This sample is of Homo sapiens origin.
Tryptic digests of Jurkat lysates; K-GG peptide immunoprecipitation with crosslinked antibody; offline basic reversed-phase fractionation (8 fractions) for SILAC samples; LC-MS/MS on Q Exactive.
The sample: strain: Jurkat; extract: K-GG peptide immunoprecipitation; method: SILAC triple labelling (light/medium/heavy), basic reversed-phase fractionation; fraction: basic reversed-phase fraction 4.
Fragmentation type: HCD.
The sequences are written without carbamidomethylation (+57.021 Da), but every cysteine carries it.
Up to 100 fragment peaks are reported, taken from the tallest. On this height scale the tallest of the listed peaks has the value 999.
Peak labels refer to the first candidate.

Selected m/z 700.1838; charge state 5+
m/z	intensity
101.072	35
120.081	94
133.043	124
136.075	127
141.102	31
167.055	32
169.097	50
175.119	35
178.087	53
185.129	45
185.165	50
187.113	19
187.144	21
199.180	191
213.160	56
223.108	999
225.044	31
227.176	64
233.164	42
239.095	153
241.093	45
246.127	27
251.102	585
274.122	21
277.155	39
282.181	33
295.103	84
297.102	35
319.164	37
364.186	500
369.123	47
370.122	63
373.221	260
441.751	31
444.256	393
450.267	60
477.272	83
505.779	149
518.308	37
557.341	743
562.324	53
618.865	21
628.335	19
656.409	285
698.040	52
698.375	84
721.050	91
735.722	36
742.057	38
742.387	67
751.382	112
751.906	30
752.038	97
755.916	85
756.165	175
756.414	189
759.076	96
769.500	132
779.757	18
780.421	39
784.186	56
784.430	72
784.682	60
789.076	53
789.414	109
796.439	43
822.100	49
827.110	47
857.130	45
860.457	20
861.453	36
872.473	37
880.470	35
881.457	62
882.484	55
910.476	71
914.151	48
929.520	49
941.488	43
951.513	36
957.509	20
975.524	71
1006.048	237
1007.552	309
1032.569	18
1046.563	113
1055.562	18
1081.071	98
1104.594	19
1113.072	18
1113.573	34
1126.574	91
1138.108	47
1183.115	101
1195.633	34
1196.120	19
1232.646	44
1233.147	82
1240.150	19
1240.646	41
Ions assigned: 223.108 is a2, 557.341 is y5, 251.102 is b2, 364.186 is b3, 444.256 is y4, 1007.552 is y27+++, 656.409 is y6, 373.221 is y3, 1006.048 is y18++, 199.180 is LL-CO internal, 769.500 is y7, 136.075 is Imm-Y, 133.043 is Imm-C(cam), 120.081 is Imm-F, 477.272 is b4, 227.176 is LL internal, 213.160 is IV internal, 185.165 is IV-CO internal, 169.097 is PA internal, 929.520 is y8, 185.129 is AI internal, 277.155 is YL internal, 518.308 is PAIVH internal, 951.513 is y25+++, 101.072 is Imm-Q, 175.119 is y1, 1195.633 is y21++, 282.181 is LPA internal, 141.102 is PA-CO internal, 246.127 is IC-CO internal, 274.122 is IC internal, 957.509 is y17++, 187.113 is y3++
Possible sequences:
* SYLLPAIVHINHQPFLERGDGPICLVLAPTR - 0.90
Chemical formula: C160H254N44O42S
Matched intensity: 59%
Backbone bonds with an ion: 14 of 30
Protein: Probable ATP-dependent RNA helicase DDX5 (DDX5, P17844)
Taxon: Homo sapiens